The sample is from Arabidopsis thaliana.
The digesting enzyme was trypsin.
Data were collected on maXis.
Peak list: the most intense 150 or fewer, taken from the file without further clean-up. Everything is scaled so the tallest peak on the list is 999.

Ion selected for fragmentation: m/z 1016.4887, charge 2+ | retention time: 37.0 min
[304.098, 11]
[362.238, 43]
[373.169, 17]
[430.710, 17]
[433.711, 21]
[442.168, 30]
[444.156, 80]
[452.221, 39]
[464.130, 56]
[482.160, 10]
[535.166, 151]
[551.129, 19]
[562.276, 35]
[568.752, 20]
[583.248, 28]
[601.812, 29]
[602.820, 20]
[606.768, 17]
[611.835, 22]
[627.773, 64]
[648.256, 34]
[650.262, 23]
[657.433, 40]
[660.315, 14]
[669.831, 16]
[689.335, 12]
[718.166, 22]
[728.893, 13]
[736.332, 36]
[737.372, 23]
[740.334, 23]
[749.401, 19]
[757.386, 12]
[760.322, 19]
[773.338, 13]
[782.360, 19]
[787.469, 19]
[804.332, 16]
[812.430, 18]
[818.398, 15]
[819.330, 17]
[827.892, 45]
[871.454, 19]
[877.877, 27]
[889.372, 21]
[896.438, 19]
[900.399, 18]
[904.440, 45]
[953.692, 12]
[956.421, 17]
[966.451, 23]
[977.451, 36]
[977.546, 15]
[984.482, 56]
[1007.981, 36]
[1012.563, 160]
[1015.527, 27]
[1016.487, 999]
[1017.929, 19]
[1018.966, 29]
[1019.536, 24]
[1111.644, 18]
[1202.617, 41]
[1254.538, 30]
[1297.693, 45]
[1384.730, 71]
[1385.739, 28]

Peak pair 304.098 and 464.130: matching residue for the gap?
They sit 160.032 apart, and that matches cysteine (C) with carbamidomethylation (residue mass 160.031).

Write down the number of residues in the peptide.
18 amino acid residues.

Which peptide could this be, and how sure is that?
(+42.01)-M(+15.99)NC(+57.02)AISGEVPEEPVVSKK [confident]

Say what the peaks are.
m/z 304.098: b2
m/z 362.238: y3
m/z 464.130: b3
m/z 535.166: b4
m/z 611.835: y11-H2O(2+)
m/z 648.256: b5
m/z 657.433: y6
m/z 749.401: y14(2+)
m/z 956.421: b9-CH4SO
m/z 1007.981: prec-NH3(2+)
m/z 1012.563: y9
m/z 1016.487: prec(2+)
m/z 1111.644: y10
m/z 1297.693: y12
m/z 1384.730: y13
m/z 1385.739: y13 M+1

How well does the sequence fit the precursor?
m/z calculated: 1016.4899. Resulting error: -1.2 ppm.

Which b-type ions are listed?
b2, b3, b4 and b5.